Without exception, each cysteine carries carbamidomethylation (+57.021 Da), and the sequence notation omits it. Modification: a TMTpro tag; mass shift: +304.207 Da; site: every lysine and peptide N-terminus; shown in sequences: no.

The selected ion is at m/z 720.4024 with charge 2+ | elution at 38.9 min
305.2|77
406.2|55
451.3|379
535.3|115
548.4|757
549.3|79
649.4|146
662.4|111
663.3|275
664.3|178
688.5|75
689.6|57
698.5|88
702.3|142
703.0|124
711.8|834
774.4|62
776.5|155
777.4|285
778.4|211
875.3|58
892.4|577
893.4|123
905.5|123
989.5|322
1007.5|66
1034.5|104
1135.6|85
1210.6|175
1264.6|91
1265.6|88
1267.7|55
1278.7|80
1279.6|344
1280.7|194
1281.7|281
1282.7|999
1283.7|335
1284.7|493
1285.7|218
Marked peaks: y(1) 451.3, b(3) 649.4, y(3) 663.3, prec-H2O²⁺ 711.8, y(4)-NH3 774.4, b(4) 777.4, b(6) 989.5
Potential peptides:
1. SQEQPDK, moderate, 80%
2. another sequence or form, very low, 20%
Observed mass: 1438.790 Da

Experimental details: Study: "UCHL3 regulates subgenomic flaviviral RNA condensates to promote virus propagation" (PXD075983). Sample source (organism): Homo sapiens. Recorded for this sample: strain: HEK293; material: streptavidin pulldown of cell lysate; extract: biotinylated proteins (BASU proximity labelling, streptavidin enrichment); mixed conditions: ZIKV sfRNA-BoxB or control RNA motif, Zika virus or mock infection. Protease for the digest: trypsin. Instrument = Q Exactive HF; fragmentation = CID. MS2 resolution: low (0.5 m/z tolerance).